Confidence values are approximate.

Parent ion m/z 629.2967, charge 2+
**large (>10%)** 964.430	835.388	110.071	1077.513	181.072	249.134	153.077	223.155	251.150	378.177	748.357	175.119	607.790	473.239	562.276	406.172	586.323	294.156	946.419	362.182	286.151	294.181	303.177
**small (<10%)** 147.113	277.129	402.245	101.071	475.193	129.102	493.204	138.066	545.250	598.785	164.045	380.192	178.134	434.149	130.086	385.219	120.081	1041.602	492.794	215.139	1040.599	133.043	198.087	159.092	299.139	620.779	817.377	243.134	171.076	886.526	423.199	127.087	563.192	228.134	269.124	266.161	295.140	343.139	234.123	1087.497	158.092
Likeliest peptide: [+43.0058]-HLESWC[+57.0215]VQR
Confidence in the match: confident
Runners-up: n/a
Chemical formula: C53H80N18O16S; Calculated mass: 1256.5720 Da; Precursor error: +5.4 ppm; Intensity explained: 63%; Protein match: NADH dehydrogenase [ubiquinone] 1 beta subcomplex subunit 9 (NDUFB9, Q9Y6M9); Residues: 26-34; Taxon: Homo sapiens; Observed mass: 1256.579 Da
Fragment assignments:
- y(7), 964.430
- y(6), 835.388
- Imm-H, 110.071
- y(8), 1077.513
- b(1), 181.072
- a(1), 153.077
- y(5), 748.357
- y(1), 175.119
- y(4), 562.276
- b(2), 294.156
- y(7)-H2O, 946.419
- y(2)-NH3, 286.151
- y(2), 303.177
- y(3), 402.245
- Imm-Q, 101.071
- y(4)-NH3, 545.250
- int(SWC[+57.0215]), 434.149
- y(3)-NH3, 385.219
- int(LE-CO), 215.139
- Imm-C(cam), 133.043
- Imm-W, 159.092
- p-NH3(2+), 620.779
- y(6)-H2O, 817.377
- int(LE), 243.134
- b(3), 423.199
- int(ESWC[+57.0215]), 563.192
- int(VQ), 228.134
- a(2), 266.161
- y(1)-NH3, 158.092

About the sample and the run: The sample was taken from Homo sapiens. The sample: clinical group: histologically normal; time: adult; material: heart; extract: basic reversed-phase peptide fractionation; method: basic reversed-phase fractionation, LTQ Orbitrap Velos; fraction: 04. Cleaved with trypsin. Fragmentation method: HCD.